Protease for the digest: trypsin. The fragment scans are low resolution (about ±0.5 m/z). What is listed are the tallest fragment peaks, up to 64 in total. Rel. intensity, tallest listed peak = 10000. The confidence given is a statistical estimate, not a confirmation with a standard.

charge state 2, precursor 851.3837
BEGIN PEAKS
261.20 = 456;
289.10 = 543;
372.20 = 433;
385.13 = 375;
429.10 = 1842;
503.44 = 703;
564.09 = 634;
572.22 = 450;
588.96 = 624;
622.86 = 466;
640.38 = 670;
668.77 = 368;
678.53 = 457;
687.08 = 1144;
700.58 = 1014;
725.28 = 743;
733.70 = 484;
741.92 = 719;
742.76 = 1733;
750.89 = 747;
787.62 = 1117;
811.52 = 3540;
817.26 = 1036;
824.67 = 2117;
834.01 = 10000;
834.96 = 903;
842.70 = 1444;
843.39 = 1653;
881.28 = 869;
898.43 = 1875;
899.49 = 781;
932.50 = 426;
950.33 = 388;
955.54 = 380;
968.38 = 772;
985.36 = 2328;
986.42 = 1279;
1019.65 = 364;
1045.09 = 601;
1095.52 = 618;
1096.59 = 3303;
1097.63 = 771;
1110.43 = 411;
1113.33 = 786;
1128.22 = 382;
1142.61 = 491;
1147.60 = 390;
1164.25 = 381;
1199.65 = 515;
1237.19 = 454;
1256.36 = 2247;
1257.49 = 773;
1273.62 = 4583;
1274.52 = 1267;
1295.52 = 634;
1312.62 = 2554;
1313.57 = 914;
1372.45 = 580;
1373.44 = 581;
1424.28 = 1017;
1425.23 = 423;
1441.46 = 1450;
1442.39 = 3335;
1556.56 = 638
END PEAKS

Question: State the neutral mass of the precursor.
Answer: 1700.753 Da, the result of (m/z minus 1.00728) times 2.

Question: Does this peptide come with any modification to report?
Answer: Affirmative: carbamidomethylation on C5.

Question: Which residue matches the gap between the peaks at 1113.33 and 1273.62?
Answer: The gap amounts to 160.29; the matching residue is cysteine (C) with carbamidomethylation at residue mass 160.03.

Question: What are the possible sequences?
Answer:
1. SNQVC[Carbamidomethyl]QSSGNHLENK (0.99)

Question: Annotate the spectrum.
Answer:
mz,ion
261.20,y2+
372.20,y3-H2O+
429.10,b4+
503.44,y4+
572.22,b5-NH3+
640.38,y5+
687.08,y12++
750.89,y13++
811.52,y7+
842.70,prec-H2O++
881.28,y8-NH3+
898.43,y8+
899.49,y8+ 13C
968.38,y9-NH3+
985.36,y9+
986.42,y9+ 13C
1095.52,y10-H2O+
1096.59,y10-NH3+
1097.63,y10-NH3+ 13C
1113.33,y10+
1199.65,b11+
1273.62,y11+
1274.52,y11+ 13C
1295.52,b12-NH3+
1312.62,b12+
1313.57,b12+ 13C
1372.45,y12+
1373.44,y12+ 13C
1441.46,b13+

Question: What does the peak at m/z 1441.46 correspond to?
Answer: Identity of m/z 1441.46: b13+ - the first 13 residues (SNQVCQSSGNHLE), charge 1+.

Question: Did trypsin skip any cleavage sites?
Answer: Zero.

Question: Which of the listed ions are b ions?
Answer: b4, b11, b12 and b13.

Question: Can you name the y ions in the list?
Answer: y2, y4, y5, y7, y8, y9, y10, y11, y12 and y13.